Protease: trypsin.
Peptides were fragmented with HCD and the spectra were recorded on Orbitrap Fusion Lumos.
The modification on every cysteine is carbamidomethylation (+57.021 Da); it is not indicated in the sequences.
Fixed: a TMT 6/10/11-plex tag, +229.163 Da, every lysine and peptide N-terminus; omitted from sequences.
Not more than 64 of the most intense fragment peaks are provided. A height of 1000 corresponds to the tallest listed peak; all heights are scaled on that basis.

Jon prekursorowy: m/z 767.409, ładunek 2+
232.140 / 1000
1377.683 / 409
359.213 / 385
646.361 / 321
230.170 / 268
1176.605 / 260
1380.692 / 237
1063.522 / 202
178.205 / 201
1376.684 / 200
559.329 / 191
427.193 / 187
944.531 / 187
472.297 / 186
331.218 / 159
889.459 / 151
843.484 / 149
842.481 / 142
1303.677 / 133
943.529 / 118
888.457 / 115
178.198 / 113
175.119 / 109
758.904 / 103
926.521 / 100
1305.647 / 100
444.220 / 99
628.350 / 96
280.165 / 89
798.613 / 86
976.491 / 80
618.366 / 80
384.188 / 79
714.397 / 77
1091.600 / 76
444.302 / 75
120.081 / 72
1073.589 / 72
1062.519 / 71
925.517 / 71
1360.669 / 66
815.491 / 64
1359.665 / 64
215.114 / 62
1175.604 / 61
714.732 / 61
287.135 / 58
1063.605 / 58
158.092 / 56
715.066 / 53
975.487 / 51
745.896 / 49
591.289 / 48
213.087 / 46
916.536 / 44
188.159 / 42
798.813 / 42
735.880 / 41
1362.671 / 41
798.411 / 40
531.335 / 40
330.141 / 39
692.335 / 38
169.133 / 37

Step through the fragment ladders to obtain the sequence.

The precursor at m/z 767.409, charge 2+, has a neutral mass of 1532.803 Da.

Take water plus a proton (19.018) as the start and read the y series from the C-terminus:
y1 175.119: +156.101 = R
y2 232.140: +57.021 = G
y4 444.220: +212.080 = a gap that could be D + P
y5 591.289: +147.069 = F
y6 692.335: +101.046 = T
y8 888.457: +196.122 = a gap that could be P + V
y9 975.487: +87.030 = S
y10 1062.519: +87.032 = S
y11 1175.604: +113.085 = L/I
What remains between the final y ion and the whole peptide (MH+)? 358.21 = E with the terminal +229.16

b series (read from the N-terminus; start 1.007, a proton):
b1 359.213: +358.206 = E with the terminal +229.16
b2 472.297: +113.084 = L/I
b3 559.329: +87.032 = S
b4 646.361: +87.032 = S
b6 842.481: +196.120 = a gap that could be P + V
b7 943.529: +101.048 = T

These singly charged ions give only part of the sequence: ELSS{196.120}TF{212.080}GR. Leu and Ile weigh the same, so both are written L.

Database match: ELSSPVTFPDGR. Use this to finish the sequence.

- PV: calculated 196.121, observed 196.120
- PD: calculated 212.080, observed 212.080
Calculated mass 1532.804 Da; observed 1532.803 Da.

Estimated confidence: 99%
Peak annotations: 232.140 is y2; 359.213 is b1; 646.361 is b4; 230.170 is tag ion; 559.329 is b3; 427.193 is y4-NH3; 472.297 is b2; 331.218 is a1; 843.484 is b6 13C; 842.481 is b6; 943.529 is b7; 888.457 is y8; 175.119 is y1; 444.220 is y4; 628.350 is b4-H2O; 618.366 is a4; 444.302 is a2; 120.081 is imm. F; 1062.519 is y10; 925.517 is b7-H2O; 215.114 is y2-NH3; 1175.604 is y11; 158.092 is y1-NH3; 975.487 is y9; 591.289 is y5; 213.087 is int(PD); 531.335 is a3; 330.141 is y3-NH3; 692.335 is y6